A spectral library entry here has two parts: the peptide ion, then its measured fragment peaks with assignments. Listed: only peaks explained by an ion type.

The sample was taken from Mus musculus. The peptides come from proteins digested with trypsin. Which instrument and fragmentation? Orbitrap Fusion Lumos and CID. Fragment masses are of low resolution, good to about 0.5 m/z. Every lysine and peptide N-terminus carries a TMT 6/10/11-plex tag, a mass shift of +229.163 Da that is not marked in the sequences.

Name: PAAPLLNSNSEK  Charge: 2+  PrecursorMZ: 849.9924
> {370.40, 15} = a2
> {376.39, 16} = y1
> {398.35, 18} = b2
> {441.40, 12} = a3
> {469.38, 75} = b3
> {651.39, 12} = y10++ or a5
> {793.50, 24} = y5
> {1107.69, 14} = b9
> {1194.65, 9} = b10
> {1230.78, 100} = y9
> {1301.80, 19} = y10
Estimated confidence: confident, 99%

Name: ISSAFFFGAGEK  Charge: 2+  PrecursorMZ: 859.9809
> {343.37, 30} = b1
> {376.27, 45} = y1
> {430.36, 20} = b2
> {499.27, 14} = b3-H2O
> {517.36, 21} = b3
> {562.40, 34} = y3
> {588.31, 67} = b4
> {633.40, 18} = y4
> {690.32, 71} = y5
> {707.33, 15} = a5
> {735.38, 74} = b5
> {736.55, 14} = b5 M+1
> {837.37, 97} = y6
> {850.99, 33} = precursor-H2O++
> {882.51, 65} = b6
> {984.50, 73} = y7
> {1029.66, 35} = b7
> {1086.53, 26} = b8
> {1131.68, 75} = y8
> {1157.58, 32} = b9
> {1202.70, 36} = y9
> {1214.60, 15} = b10
> {1289.82, 33} = y10
> {1343.85, 19} = b11
> {1376.88, 100} = y11
> {1377.71, 13} = y11 M+1
Estimated confidence: confident, 99%

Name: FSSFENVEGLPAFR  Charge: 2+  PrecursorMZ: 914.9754
> {377.30, 16} = b1
> {464.22, 18} = b2
> {473.24, 24} = y4-NH3
> {490.38, 35} = y4
> {551.25, 19} = b3
> {660.30, 100} = y6
> {698.40, 14} = b4
> {789.23, 18} = y7
> {799.33, 11} = a5
> {827.36, 25} = b5
> {888.62, 20} = y8
> {906.17, 66} = precursor-H2O++
> {941.16, 37} = b6
> {1002.55, 36} = y9
> {1040.66, 38} = b7
> {1131.77, 28} = y10
> {1169.51, 73} = b8
> {1226.58, 23} = b9
> {1278.89, 17} = y11
> {1339.94, 54} = b10
> {1365.88, 22} = y12
> {1452.88, 40} = y13
> {1453.72, 17} = y13 M+1
Estimated confidence: confident, 99%

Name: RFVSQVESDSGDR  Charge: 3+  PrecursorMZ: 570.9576
> {434.37, 38} = y4
> {473.95, 8} = b6++
> {505.34, 4} = a2
> {538.68, 36} = b7++
> {549.29, 8} = y5
> {565.10, 20} = precursor-H2O+++
> {636.24, 8} = y6
> {637.05, 3} = y6 M+1
> {639.48, 100} = b9++
> {765.27, 11} = y7
> {768.99, 57} = b12++
> {847.54, 4} = b5
Estimated confidence: confident, 99%